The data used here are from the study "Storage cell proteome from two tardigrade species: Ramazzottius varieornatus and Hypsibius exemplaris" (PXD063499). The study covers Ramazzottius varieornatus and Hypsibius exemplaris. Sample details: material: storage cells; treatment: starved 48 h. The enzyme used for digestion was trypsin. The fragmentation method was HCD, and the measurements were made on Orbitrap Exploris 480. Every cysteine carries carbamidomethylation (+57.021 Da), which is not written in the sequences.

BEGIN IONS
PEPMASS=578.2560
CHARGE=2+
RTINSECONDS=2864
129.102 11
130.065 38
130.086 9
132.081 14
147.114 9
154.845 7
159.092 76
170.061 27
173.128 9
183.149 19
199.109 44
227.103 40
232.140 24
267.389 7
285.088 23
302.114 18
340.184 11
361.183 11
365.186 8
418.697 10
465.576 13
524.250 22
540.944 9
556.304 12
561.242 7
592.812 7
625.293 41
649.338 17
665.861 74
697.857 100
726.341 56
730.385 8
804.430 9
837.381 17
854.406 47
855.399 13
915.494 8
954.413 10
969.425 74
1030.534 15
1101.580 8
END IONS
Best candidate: WDQTTYEGR
Estimated confidence: 99%
Mass error: -1.6 ppm
Intensity explained: 40%
Bond coverage: 7 of 8
Protein match: Sidoreflexin (BV898_17937, A0A9X6RNB1)
Protein positions: 31-39
Organism: Hypsibius exemplaris
Residues whose order the peaks leave open: G8-R9
Peak identities:
159.09 → immonium W
232.14 → y2
302.11 → b2
361.18 → y3
418.70 → y7-H2O^2
524.25 → y4
625.29 → y5
726.34 → y6
837.38 → y7-NH3
854.41 → y7
969.43 → y8